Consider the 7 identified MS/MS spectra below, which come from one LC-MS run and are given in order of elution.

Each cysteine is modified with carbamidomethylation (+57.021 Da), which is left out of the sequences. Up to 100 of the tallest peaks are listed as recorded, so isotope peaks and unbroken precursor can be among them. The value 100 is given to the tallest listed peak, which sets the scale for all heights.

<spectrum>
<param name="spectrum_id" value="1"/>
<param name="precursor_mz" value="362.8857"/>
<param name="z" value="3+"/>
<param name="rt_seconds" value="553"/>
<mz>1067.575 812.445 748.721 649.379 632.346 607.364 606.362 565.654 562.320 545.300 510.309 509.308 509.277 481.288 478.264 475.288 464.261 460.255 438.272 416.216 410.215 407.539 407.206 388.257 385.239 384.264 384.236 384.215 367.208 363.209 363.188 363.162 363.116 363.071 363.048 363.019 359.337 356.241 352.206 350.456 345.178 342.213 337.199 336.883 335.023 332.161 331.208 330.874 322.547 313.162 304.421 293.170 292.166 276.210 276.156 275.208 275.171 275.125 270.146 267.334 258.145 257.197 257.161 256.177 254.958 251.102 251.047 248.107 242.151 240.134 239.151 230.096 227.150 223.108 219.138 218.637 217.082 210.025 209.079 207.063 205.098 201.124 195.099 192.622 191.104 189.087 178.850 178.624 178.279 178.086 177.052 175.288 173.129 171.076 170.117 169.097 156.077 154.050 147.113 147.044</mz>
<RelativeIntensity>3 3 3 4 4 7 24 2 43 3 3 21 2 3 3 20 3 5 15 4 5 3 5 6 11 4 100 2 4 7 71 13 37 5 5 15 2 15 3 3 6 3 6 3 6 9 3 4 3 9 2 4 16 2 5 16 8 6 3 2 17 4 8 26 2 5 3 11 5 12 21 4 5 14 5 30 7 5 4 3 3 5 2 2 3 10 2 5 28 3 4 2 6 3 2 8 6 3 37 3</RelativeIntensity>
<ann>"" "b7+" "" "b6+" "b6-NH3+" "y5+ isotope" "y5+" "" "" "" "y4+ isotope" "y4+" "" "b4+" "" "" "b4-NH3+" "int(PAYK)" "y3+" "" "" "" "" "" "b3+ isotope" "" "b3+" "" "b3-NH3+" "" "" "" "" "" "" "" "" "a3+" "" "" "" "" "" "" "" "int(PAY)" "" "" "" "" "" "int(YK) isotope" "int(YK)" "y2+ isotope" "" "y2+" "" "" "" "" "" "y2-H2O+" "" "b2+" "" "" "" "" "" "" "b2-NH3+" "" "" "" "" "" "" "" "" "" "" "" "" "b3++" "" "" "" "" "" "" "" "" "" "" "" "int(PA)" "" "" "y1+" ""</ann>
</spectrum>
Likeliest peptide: VRQPPAYKK
Estimated probability: 99%
Mods: none
Precursor mass error: +0.6 ppm

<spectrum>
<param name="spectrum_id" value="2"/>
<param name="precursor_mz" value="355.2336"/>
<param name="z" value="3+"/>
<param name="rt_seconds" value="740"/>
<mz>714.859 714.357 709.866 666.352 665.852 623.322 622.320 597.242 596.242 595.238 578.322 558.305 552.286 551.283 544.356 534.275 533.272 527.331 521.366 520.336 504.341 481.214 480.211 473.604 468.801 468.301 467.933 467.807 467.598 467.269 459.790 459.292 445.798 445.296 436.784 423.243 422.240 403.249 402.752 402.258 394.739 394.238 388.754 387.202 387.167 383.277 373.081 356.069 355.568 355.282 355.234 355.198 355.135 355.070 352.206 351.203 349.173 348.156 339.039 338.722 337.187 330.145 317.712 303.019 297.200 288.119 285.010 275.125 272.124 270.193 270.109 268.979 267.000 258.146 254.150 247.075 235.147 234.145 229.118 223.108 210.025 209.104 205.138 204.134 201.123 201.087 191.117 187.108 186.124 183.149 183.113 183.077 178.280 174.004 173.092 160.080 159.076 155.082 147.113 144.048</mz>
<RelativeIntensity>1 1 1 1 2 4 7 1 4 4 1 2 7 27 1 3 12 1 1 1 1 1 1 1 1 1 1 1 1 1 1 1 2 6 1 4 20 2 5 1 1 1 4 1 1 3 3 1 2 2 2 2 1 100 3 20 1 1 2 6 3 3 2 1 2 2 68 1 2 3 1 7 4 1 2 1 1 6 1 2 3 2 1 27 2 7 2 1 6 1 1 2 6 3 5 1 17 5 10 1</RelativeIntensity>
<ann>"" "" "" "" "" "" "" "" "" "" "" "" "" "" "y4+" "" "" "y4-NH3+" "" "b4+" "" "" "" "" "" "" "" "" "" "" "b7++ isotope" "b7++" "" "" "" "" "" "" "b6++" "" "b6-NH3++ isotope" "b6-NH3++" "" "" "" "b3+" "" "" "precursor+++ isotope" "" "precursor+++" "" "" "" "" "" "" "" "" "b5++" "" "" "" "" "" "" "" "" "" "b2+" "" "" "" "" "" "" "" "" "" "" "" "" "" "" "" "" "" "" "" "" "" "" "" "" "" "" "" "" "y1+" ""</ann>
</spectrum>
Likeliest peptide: RLLHRQIK
Estimated probability: 90%
Mods: none
Precursor mass error: +1.4 ppm

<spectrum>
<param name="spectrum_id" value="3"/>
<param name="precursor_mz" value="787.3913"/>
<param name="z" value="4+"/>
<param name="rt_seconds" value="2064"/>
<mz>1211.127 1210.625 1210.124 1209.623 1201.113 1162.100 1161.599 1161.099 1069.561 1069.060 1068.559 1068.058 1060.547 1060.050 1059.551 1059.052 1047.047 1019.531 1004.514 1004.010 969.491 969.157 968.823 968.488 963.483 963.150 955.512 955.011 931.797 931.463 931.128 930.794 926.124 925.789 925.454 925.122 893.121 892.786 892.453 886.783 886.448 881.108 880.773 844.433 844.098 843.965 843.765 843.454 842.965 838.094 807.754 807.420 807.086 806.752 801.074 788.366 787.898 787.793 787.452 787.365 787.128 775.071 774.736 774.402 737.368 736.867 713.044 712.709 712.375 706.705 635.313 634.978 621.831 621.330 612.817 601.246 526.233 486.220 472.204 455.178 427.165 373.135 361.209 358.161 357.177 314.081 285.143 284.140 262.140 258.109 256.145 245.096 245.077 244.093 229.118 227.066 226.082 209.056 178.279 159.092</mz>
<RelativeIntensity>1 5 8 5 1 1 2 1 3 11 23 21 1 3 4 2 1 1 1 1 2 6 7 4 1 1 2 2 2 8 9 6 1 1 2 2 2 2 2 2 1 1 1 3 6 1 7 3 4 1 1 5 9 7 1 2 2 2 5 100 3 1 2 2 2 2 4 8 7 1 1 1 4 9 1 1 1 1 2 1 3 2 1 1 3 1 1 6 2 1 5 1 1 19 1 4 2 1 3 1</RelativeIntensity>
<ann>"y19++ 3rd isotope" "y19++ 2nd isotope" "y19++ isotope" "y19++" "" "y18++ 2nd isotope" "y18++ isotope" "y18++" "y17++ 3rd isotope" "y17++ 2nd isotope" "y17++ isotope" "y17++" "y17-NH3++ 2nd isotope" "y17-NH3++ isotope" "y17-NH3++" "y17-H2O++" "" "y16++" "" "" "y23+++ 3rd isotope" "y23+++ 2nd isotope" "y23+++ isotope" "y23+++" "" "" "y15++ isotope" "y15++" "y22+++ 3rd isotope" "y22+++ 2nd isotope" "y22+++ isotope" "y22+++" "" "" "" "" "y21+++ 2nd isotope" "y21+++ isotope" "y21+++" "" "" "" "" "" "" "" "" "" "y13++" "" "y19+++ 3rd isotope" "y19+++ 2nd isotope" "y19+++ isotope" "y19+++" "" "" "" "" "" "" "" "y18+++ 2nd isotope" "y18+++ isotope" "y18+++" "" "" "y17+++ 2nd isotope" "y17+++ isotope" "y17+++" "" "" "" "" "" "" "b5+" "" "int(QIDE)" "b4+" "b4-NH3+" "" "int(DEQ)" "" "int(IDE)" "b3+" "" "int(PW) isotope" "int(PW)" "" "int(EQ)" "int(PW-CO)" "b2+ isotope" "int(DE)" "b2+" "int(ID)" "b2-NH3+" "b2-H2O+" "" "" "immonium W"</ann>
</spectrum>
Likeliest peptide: DQIDEQPWPESHPIIWQSEERRRSK
Estimated probability: 99%
Mods: none
Precursor mass error: +1.0 ppm

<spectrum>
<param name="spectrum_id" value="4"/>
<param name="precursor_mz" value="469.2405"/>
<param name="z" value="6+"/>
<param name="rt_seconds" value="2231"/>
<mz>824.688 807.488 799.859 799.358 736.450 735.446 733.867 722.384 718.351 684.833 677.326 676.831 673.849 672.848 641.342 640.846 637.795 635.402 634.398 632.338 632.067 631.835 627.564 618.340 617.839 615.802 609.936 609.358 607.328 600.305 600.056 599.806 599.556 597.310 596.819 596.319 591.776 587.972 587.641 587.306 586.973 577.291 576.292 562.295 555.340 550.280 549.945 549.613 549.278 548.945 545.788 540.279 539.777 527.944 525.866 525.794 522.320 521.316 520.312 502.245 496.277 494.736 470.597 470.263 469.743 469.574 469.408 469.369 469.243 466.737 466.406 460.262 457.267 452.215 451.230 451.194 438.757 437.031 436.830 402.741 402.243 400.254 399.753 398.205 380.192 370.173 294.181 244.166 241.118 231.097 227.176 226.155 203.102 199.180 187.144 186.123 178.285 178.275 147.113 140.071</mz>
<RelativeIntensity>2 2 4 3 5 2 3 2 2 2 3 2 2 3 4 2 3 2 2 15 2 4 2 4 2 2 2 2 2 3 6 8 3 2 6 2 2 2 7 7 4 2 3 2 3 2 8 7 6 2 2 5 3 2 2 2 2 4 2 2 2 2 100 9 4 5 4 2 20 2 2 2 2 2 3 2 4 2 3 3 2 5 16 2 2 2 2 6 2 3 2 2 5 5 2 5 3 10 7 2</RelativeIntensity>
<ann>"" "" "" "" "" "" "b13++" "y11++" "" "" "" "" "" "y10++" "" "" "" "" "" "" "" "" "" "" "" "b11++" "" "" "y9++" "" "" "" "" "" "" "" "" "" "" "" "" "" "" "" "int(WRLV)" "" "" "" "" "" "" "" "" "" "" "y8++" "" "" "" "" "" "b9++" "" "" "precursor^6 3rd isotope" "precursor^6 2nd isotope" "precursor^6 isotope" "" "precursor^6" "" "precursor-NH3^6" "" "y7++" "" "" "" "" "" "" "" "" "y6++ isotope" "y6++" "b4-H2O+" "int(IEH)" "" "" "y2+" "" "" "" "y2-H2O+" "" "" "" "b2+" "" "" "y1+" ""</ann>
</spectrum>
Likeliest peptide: GKTESEAREIEHVMYHDWRLVPK
Estimated probability: 99%
Mods: none
Precursor mass error: +0.8 ppm

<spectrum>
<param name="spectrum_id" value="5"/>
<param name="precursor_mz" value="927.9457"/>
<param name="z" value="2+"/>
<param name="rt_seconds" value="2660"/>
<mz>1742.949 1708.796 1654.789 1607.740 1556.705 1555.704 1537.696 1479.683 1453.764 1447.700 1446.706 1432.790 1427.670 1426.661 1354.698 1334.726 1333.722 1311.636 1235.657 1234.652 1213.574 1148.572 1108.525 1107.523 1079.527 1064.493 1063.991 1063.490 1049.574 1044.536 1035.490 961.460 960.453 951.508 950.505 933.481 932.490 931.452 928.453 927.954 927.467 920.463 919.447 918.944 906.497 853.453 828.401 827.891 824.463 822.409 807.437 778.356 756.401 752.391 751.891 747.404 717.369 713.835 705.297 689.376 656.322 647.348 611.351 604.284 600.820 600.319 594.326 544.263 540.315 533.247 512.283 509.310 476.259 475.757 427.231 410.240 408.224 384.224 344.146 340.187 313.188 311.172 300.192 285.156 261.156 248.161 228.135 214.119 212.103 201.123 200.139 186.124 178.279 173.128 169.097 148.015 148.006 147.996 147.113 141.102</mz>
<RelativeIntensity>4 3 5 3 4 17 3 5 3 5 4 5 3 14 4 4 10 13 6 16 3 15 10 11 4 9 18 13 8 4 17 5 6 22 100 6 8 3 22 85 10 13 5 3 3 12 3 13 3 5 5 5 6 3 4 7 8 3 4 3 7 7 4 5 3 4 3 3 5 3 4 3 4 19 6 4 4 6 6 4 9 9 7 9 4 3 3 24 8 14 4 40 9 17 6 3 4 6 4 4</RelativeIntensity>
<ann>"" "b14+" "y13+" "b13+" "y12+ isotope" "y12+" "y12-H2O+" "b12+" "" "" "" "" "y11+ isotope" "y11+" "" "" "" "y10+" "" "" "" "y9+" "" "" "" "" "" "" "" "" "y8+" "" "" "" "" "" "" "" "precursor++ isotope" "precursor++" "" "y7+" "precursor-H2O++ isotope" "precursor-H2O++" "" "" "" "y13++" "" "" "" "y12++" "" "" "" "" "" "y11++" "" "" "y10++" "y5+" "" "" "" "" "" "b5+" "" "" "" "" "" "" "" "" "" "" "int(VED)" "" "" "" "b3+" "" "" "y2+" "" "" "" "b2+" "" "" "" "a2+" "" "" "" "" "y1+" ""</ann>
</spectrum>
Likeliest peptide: SIVEDYLDCIRDQTK
Estimated probability: 99%
Mods: only the fixed ones
Precursor mass error: -3.3 ppm
Another precursor seems to contribute: NVVNLGNLVIESKPAPGYTPNVVVGQVPPGTNHISK (4+), giving 214.119 is b2+, 313.188 is b3+, 427.231 is b4+, 540.315 is b5+, 756.401 is y7+, 824.463 is b8+, 853.453 is y8+, 950.505 is y9+, 1049.574 is y10+, 1234.652 is y12+, 1333.722 is y13+, 1432.790 is y14+, 1742.949 is y17+

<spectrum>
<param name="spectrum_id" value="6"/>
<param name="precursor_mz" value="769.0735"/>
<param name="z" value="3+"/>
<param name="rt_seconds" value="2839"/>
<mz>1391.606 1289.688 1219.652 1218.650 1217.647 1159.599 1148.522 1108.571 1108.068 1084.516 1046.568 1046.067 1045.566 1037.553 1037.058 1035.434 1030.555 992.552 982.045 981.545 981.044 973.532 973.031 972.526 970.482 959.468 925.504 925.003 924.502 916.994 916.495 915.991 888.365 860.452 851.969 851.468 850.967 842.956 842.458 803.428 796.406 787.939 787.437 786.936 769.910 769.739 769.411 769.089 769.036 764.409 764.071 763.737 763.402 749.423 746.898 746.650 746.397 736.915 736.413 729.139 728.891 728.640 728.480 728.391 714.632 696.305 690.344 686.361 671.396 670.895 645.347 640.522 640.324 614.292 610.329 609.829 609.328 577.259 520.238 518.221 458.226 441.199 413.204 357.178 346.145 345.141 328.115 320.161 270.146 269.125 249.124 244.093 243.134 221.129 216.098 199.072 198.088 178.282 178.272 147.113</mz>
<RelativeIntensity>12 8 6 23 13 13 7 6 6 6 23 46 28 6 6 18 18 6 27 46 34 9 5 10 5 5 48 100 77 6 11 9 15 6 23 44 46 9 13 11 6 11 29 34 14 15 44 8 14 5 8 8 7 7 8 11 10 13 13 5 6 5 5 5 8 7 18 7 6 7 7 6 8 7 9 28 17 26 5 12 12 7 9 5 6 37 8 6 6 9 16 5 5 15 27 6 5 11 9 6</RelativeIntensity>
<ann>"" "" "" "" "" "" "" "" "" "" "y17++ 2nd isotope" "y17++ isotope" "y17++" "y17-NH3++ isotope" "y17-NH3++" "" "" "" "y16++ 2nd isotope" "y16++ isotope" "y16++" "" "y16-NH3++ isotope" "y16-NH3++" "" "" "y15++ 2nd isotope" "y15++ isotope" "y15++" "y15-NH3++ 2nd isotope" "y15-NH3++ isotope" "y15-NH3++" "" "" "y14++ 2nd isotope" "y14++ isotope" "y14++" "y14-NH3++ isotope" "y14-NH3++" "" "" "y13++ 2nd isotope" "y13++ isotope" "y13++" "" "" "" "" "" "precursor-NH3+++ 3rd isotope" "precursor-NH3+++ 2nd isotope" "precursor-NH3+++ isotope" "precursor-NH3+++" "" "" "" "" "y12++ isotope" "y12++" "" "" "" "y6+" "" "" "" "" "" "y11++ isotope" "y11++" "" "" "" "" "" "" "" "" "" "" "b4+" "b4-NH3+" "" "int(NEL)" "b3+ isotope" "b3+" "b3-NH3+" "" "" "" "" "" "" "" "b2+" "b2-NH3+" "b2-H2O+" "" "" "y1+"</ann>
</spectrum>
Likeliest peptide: TNELFQTMQRAQELAQRLK
Estimated probability: 99%
Mods: none
Precursor mass error: -0.9 ppm
Another precursor seems to contribute: RDENVCNFLEGGLLIGGSDNK (3+), giving 520.238 is y5+, 577.259 is y6+, 614.292 is b5+, 690.344 is y7+, 803.428 is y8+, 888.365 is b7+, 973.532 is y10+, 1030.555 is y11+, 1035.434 is b8+, 1148.522 is b9+, 1159.599 is y12+, 1391.606 is b12+

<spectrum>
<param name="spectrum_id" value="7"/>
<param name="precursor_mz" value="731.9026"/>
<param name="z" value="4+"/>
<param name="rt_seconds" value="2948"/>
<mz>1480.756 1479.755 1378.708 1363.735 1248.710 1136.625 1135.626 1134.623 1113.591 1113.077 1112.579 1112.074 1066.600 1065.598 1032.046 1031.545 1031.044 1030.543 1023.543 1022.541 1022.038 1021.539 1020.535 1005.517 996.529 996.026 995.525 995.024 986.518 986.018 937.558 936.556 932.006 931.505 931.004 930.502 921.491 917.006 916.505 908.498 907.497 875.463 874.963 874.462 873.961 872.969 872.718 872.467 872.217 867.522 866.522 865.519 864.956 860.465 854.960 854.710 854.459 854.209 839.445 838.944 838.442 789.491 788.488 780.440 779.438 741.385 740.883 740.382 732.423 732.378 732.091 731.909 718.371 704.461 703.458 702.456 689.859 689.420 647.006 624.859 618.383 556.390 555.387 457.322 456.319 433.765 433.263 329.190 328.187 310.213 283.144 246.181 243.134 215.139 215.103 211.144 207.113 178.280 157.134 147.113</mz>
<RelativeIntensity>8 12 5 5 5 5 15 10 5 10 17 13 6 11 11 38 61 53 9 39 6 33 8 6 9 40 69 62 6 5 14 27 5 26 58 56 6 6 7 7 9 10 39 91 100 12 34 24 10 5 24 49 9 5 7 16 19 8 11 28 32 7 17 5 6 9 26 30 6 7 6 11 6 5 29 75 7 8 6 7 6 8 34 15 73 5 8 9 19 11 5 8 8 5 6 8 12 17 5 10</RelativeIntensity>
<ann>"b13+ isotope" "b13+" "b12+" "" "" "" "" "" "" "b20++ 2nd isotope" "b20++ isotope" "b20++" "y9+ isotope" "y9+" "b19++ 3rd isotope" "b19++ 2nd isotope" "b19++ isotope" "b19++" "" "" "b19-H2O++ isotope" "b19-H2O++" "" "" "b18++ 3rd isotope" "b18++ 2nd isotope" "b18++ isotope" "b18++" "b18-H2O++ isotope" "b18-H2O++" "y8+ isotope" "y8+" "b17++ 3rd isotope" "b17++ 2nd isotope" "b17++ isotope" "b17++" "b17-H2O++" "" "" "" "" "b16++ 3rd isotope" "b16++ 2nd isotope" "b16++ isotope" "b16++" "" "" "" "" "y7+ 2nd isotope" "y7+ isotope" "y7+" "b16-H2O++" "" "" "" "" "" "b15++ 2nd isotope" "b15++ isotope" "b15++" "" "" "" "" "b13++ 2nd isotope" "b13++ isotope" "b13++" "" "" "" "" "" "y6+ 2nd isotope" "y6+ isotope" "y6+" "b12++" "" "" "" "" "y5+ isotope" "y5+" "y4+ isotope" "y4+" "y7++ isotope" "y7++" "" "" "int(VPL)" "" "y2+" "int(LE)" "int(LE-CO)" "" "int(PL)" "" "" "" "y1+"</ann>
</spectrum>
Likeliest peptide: AVESLRQISQEHTPVALEAYFVPLVK
Estimated probability: 99%
Mods: none
Precursor mass error: +0.2 ppm

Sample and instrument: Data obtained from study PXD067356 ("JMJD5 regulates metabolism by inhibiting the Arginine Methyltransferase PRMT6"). Species listed for the study: Homo sapiens and Mus musculus. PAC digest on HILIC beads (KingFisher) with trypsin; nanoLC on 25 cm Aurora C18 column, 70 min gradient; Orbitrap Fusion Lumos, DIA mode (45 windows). Experimental condition: genotype: JMJD5 wild type. Digestion enzyme: trypsin. These are HCD spectra acquired on Orbitrap Fusion Lumos.